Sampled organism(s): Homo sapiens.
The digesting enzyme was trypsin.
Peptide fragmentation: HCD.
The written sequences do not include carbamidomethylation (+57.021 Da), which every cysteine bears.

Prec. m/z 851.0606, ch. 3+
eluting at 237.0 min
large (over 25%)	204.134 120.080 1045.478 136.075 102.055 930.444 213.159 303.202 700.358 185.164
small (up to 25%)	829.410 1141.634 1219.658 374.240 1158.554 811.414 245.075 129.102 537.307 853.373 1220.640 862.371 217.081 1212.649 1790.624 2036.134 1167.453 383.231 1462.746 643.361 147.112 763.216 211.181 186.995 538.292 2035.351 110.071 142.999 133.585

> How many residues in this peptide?
Its length is 22 residues.

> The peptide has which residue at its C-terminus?
Lysine, written K.

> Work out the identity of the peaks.
147.11 is y(1) +K, 204.13 is y(2) +G, 303.20 is y(3) +V, 374.24 is y(4) +A, 537.31 is y(5) +Y, 700.36 is y(6) +Y, 829.41 is y(7) +E, 930.44 is y(8) +T, 1045.48 is y(9) +D, 1158.55 is y(10) +L, 213.16 is b(2) +LV, 643.36 is b(6), 129.10 is y(1)-H2O, 811.41 is y(7)-H2O, 383.23 is b(4)-H2O, 185.16 is a(2), 217.08 is internal DT, 245.08 is internal ED, 102.06 is immonium E, 120.08 is immonium F, 136.08 is immonium Y

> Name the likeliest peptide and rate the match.
LVTSLEDDFDEELDTEYYAVGK (confidence 99%)

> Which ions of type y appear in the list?
y1, y2, y3, y4, y5, y6, y7, y8, y9 and y10.

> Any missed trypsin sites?
No missed cleavages.

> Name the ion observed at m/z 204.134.
You are looking at y(2) at m/z 204.134, which corresponds to the last 2 residues (GK), charge 1+.